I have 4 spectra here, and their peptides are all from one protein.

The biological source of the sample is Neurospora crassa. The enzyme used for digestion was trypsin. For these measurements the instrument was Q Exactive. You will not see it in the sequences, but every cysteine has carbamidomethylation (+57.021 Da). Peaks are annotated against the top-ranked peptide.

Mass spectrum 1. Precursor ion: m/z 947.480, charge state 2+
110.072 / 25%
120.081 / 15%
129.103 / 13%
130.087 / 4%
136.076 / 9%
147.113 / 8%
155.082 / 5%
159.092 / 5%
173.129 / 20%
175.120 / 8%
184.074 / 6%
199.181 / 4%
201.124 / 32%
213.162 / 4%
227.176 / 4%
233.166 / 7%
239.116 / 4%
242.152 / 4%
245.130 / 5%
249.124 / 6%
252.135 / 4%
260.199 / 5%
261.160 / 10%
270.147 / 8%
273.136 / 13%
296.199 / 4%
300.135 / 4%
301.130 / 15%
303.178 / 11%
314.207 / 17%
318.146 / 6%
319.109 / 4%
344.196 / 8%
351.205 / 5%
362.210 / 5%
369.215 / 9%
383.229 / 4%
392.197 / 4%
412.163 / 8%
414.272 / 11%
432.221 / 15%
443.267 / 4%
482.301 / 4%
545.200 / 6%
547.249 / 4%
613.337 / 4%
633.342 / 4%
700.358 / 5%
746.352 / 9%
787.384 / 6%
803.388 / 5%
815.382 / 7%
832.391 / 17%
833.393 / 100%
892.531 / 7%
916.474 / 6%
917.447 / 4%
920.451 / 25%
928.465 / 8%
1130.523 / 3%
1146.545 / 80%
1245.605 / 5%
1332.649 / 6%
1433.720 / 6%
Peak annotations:
  175.120 y1 +R
  303.178 y2 +Q
  432.221 y3 +E
  547.249 y4 +D
  920.451 y7 +PYL
  1146.545 y9 +PE
  1245.605 y10 +V
  1332.649 y11 +S
  201.124 b2 +TV
  314.207 b3 +L
  296.199 b3-H2O
  443.267 b4-H2O
  173.129 a2
  344.196 internal-LFT-H2O
  362.210 internal-LFT
  120.081 F immonium
  136.076 Y immonium
Plausible peptides: {"TVLFTSVPEPYLDEQR": "99%"}

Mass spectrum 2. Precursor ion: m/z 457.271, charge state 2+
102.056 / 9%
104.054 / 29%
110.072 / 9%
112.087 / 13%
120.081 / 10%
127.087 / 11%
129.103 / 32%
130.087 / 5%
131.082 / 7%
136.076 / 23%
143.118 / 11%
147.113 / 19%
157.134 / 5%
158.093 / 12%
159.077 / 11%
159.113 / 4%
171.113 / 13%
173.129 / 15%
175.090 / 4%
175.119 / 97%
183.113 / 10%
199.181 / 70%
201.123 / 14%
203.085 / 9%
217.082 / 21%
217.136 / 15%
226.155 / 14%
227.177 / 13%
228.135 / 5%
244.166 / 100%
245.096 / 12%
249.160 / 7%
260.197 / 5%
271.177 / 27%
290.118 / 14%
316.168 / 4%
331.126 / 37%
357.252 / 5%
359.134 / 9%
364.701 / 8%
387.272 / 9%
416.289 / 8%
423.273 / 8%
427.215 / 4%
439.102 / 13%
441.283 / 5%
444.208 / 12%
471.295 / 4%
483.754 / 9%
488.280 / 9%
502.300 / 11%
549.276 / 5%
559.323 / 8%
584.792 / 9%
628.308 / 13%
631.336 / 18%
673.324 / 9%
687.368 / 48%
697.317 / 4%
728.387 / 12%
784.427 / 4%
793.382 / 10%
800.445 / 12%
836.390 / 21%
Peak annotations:
  147.113 y1 +K
  244.166 y2 +P
  357.252 y3 +L
  471.295 y4 +N
  687.368 y6 +SE
  800.445 y7 +L
  227.177 b2 +LL
  129.103 y1-H2O
  130.087 y1-NH3
  226.155 y2-H2O
  199.181 a2
  331.126 internal-SEN
  444.208 internal-LSEN
  102.056 E immonium
Plausible peptides: {"LLSENLPK": "99%"}

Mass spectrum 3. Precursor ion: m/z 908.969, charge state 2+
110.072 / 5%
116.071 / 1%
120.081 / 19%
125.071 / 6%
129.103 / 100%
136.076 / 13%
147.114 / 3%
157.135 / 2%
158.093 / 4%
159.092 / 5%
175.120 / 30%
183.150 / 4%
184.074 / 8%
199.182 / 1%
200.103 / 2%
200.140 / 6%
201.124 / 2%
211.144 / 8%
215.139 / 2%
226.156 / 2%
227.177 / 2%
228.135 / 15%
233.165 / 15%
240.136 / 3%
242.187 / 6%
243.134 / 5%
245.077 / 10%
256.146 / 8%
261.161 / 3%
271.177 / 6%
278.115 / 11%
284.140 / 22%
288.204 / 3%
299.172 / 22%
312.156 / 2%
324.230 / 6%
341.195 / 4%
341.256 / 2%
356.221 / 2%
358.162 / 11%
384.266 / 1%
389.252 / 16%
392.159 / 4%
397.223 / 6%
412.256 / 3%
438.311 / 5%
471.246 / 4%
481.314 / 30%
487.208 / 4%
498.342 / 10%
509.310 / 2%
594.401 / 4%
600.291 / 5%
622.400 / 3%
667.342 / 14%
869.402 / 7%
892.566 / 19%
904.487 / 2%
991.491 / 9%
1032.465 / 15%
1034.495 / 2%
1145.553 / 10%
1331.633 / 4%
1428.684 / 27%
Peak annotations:
  175.120 y1 +R
  288.204 y2 +L
  667.342 y5 +YDT
  869.402 y7 +SD
  1032.465 y8 +Y
  1145.553 y9 +I
  1331.633 y10 +W
  261.161 b2 +FL
  389.252 b3 +K
  1428.684 b11
  158.093 y1-NH3
  271.177 y2-NH3
  233.165 a2
  397.223 internal-PWI
  120.081 F immonium
  136.076 Y immonium
  159.092 W immonium
Plausible peptides: {"FLKPWIYSDYDTLR": "99%"}

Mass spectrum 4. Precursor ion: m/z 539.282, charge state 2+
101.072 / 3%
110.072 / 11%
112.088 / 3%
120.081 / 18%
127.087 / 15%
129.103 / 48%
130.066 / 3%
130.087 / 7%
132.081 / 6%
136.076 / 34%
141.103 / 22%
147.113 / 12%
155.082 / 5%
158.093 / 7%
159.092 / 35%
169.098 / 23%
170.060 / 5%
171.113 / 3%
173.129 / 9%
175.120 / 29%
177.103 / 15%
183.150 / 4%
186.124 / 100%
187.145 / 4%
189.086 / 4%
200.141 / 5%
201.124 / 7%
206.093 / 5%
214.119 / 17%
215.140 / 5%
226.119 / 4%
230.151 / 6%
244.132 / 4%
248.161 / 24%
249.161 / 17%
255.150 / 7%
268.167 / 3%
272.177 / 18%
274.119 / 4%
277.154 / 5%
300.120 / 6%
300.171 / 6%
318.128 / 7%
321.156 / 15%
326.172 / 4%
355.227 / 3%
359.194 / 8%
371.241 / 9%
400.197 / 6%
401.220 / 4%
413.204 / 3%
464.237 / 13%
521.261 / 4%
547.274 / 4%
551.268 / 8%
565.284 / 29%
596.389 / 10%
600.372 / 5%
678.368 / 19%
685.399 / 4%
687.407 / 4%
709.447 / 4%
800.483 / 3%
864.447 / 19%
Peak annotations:
  147.113 y1 +K
  248.161 y2 +T
  464.237 y4 +SE
  565.284 y5 +T
  678.368 y6 +I
  864.447 y7 +W
  214.119 b2 +NV
  400.197 b3 +W
  129.103 y1-H2O
  130.087 y1-NH3
  230.151 y2-H2O
  359.194 y3-H2O
  547.274 y5-H2O
  186.124 a2
  300.120 internal-TSE-H2O
  318.128 internal-TSE
  401.220 internal-WIT
  159.092 W immonium
Plausible peptides: {"NVWITSETK": "99%"}

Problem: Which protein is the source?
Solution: DUF221 domain-containing protein (NCU06986, V5INW6).

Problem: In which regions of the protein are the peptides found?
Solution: TVLFTSVPEPYLDEQR (199-214), NVWITSETK (225-233), LLSENLPK (530-537), FLKPWIYSDYDTLR (800-813).

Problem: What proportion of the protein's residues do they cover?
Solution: covered=47; length=902 residues; coverage=5%